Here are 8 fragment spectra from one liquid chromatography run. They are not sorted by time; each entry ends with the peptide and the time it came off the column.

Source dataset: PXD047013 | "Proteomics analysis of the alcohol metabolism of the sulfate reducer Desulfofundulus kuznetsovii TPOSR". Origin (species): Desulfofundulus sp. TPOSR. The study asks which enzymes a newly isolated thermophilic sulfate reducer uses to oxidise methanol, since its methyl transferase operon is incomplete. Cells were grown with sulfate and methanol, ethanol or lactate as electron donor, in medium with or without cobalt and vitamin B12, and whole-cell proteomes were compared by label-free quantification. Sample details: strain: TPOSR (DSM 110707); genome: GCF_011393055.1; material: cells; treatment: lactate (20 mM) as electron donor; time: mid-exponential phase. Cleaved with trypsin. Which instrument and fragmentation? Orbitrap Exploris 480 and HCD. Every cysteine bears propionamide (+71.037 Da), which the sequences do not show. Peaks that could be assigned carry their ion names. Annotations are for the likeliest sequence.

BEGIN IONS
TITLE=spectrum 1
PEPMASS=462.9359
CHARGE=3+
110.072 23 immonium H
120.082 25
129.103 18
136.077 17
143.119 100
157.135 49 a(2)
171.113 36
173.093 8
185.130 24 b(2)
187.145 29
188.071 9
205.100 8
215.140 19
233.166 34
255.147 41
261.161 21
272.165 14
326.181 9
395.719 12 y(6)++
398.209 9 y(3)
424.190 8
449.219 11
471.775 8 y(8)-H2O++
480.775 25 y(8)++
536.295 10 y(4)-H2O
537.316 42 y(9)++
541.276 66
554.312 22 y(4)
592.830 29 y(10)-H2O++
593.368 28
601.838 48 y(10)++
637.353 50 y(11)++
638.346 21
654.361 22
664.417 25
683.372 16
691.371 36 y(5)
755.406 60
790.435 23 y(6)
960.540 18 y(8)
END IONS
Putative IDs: {"LAELGLVHRHEL": "secure, 99%"}
Recorded at 22.2 min

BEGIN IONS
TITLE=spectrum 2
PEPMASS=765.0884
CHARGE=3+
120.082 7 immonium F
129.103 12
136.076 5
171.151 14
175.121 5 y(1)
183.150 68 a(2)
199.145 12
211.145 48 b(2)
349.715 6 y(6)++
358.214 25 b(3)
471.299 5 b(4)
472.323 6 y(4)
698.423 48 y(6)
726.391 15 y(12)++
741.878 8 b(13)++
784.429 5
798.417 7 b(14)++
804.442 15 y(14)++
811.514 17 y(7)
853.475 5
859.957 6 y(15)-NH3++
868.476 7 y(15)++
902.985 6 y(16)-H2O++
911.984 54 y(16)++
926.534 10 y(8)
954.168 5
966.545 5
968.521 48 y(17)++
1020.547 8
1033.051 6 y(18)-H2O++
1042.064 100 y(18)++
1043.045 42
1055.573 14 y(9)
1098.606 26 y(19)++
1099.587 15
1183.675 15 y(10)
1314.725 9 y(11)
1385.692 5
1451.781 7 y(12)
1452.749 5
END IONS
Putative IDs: {"PLFLSQGVHMKEDIPEILAR": "secure, 99%"}
Recorded at 44.2 min

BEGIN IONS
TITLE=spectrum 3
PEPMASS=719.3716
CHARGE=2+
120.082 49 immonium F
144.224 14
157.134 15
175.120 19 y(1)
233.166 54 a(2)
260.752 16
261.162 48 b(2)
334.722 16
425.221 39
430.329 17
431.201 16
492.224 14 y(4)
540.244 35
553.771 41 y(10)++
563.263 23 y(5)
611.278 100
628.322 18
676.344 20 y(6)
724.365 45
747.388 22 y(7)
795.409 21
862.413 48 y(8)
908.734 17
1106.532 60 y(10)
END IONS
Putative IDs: {"FLAPFDALADAMR": "probable, 90%"}
Recorded at 48.7 min

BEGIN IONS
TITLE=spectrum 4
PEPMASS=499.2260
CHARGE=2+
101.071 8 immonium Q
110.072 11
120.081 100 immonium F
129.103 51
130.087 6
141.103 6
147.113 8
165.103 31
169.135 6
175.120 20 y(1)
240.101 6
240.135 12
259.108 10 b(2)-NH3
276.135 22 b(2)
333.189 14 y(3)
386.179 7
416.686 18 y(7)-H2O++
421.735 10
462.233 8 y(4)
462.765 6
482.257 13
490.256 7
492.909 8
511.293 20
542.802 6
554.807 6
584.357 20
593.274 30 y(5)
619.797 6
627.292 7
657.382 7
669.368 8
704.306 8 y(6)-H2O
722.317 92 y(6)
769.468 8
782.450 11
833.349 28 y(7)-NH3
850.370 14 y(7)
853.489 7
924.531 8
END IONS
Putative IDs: {"FQEMEGTR": "secure, 99%"}
Recorded at 16.5 min

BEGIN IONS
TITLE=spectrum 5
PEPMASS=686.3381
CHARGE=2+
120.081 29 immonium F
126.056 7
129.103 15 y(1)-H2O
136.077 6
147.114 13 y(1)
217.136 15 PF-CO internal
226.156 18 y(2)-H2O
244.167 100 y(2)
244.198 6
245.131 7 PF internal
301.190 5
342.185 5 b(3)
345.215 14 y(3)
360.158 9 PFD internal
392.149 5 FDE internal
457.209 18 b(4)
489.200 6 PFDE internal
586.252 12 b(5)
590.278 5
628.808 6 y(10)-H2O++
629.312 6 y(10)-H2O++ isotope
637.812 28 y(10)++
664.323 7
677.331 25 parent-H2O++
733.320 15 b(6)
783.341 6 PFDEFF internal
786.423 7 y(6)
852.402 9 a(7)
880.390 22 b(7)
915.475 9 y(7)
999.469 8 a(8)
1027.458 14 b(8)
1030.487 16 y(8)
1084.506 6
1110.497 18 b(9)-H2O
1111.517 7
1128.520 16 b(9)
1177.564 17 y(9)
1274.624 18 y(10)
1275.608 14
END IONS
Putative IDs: {"PPFDEFFFTPK": "secure, 99%"}
Recorded at 46.1 min

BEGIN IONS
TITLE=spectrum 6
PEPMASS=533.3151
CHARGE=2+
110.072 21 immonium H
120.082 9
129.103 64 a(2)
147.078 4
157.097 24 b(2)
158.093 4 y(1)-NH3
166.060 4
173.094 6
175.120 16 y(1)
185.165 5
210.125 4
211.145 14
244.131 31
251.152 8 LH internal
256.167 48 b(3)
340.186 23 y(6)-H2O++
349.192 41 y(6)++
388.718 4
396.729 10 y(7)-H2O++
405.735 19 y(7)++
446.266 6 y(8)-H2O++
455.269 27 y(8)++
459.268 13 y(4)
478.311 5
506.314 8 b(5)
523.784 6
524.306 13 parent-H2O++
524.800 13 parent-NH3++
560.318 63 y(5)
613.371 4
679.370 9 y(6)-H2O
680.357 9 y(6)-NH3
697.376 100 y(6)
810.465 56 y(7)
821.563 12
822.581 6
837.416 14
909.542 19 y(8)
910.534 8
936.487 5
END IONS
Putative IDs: {"GVVLHTNLGR": "secure, 99%"}
Recorded at 16.9 min

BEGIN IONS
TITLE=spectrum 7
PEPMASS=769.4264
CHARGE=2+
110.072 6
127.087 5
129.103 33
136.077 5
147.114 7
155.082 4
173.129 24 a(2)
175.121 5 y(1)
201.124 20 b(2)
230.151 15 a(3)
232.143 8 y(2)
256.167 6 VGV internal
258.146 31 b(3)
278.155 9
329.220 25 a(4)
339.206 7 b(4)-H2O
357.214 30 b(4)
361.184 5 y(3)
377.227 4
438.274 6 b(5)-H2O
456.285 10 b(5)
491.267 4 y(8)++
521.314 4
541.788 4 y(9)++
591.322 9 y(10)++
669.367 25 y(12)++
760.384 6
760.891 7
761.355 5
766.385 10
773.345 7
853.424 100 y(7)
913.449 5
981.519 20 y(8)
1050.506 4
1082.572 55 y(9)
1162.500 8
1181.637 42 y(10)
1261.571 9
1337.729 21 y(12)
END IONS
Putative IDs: {"TVGVVTKPFTFEGR": "secure, 99%"}
Recorded at 26.6 min

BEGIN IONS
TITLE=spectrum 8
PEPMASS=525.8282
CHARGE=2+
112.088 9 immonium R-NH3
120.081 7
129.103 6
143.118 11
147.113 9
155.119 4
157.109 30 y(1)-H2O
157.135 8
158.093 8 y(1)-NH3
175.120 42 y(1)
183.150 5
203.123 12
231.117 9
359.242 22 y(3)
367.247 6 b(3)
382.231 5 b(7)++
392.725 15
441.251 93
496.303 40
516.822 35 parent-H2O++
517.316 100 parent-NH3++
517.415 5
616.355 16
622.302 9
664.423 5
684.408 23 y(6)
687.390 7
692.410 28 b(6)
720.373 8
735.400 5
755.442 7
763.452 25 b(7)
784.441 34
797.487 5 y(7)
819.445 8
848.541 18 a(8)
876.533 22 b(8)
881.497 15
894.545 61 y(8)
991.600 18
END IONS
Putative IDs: {"RPLPVEAIR": "secure, 99%"}
Recorded at 24.3 min